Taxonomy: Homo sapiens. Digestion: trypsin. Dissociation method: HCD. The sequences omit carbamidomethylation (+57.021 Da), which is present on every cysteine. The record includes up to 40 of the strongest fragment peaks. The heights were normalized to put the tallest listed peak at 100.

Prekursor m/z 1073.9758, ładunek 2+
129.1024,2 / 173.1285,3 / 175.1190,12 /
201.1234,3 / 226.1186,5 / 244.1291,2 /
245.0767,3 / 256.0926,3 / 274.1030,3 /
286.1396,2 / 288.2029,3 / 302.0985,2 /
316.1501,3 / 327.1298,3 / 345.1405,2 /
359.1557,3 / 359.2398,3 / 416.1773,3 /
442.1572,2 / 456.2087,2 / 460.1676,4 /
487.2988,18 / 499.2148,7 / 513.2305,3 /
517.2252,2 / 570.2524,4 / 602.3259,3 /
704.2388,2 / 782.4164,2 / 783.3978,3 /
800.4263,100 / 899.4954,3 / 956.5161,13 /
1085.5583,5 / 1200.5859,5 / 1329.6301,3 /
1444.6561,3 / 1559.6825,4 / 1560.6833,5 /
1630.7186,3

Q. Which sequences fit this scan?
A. [Carbamyl]-SIDGTADDEDEGVPTDQAIR (very high)

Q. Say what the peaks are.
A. y(7)+ at 800.4263, y(4)+ at 487.2988, y(9)+ at 956.5161, y(1)+ at 175.1190, b(5)-H2O+ at 499.2148, b(2)-H2O+ at 226.1186, y(11)+ at 1200.5859, y(14)+ isotope at 1560.6833, y(10)+ at 1085.5583, y(14)+ at 1559.6825, b(6)-H2O+ at 570.2524, y(3)+ at 359.2398, y(15)+ at 1630.7186, y(5)+ at 602.3259, y(2)+ at 288.2029, b(3)+ at 359.1557, internal PTDQA at 513.2305, internal TDQ-H2O at 327.1298, y(13)+ at 1444.6561, internal DGT at 274.1030, y(8)+ at 899.4954, y(7)-NH3+ at 783.3978, y(12)+ at 1329.6301, internal DE at 245.0767, internal DGT-H2O at 256.0926, b(4)+ at 416.1773, b(5)+ at 517.2252, b(2)+ at 244.1291, internal IDG at 286.1396, internal ADD at 302.0985, internal TDQ at 345.1405, y(7)-H2O+ at 782.4164